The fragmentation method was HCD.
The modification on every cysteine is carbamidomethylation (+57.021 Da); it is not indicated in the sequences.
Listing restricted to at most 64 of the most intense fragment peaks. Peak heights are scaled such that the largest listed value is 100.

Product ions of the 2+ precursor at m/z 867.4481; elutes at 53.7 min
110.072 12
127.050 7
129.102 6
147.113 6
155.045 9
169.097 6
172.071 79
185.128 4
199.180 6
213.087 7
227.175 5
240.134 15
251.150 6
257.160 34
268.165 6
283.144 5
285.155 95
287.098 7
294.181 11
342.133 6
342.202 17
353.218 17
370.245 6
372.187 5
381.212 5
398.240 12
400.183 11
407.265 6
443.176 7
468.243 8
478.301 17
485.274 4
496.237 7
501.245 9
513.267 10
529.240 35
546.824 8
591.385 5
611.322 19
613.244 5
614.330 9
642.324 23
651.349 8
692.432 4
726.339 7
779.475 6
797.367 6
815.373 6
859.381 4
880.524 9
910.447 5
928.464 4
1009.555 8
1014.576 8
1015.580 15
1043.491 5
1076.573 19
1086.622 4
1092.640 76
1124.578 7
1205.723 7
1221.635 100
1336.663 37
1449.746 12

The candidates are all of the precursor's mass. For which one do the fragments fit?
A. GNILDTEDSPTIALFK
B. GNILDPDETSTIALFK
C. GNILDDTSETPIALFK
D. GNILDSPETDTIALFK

Answer: B
Matched b and y ions stand at 14 for A, 16 for B, 13 for C and 14 for D.

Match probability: 0.99
Labelled peaks: y(1)-H2O (129.102), y(1) (147.113), b(2)-NH3 (155.045), b(2) (172.071), int. IA (185.128), int. IL-CO (199.180), int. DP (213.087), int. IL (227.175), a(3) (257.160), b(3) (285.155), y(2) (294.181), int. ILD (342.202), a(4) (370.245), b(4)-NH3 (381.212), b(4) (398.240), y(3) (407.265), int. PDET (443.176), y(4) (478.301), a(5) (485.274), b(5)-NH3 (496.237), b(5) (513.267), y(5) (591.385), y(11)^2 (611.322), y(6) (692.432), y(9) (1009.555), y(10) (1124.578), y(11) (1221.635), y(12) (1336.663), y(13) (1449.746)